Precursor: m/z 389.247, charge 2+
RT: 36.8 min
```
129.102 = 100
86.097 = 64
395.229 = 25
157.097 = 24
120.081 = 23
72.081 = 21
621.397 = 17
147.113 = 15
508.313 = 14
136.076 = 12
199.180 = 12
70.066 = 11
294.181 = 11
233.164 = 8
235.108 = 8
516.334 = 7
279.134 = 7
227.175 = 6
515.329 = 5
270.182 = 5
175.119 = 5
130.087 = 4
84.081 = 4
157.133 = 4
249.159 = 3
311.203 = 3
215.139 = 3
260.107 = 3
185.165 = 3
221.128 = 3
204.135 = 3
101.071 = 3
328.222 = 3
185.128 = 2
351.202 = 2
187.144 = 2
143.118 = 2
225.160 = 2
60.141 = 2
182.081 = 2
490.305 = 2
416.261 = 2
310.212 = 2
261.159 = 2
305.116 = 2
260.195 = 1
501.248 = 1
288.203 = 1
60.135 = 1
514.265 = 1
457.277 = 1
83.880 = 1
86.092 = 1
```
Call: GVLITFK, near certain
PTMs: none; Bonds covered: 5 of 6; Protein: MICOS complex subunit MIC13 (PSYICH_LOCUS7788, A0A9P0GE48); Residues: 97-103; Precursor neutral mass: 776.479 Da
Matched peaks: a2 (129.102), imm L/I (86.097), y3 (395.229), b2 (157.097), imm F (120.081), imm V (72.081), y5 (621.397), y1 (147.113), y4 (508.313), internal LI-CO (199.180), y2 (294.181), internal LI (227.175), b3 (270.182), y1-NH3 (130.087), imm K-NH3 (84.081), y5++ (311.203), internal IT (215.139), internal LIT (328.222), internal IT-CO (187.144), y4-H2O (490.305), internal LIT-H2O (310.212)

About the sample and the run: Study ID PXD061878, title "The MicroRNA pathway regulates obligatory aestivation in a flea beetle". Sampled organism(s): Psylliodes chrysocephalus. Conditions of this sample: material: whole body, adult females (pool of 4). Protein digestion was performed with trypsin. Which instrument and fragmentation? Q Exactive and HCD.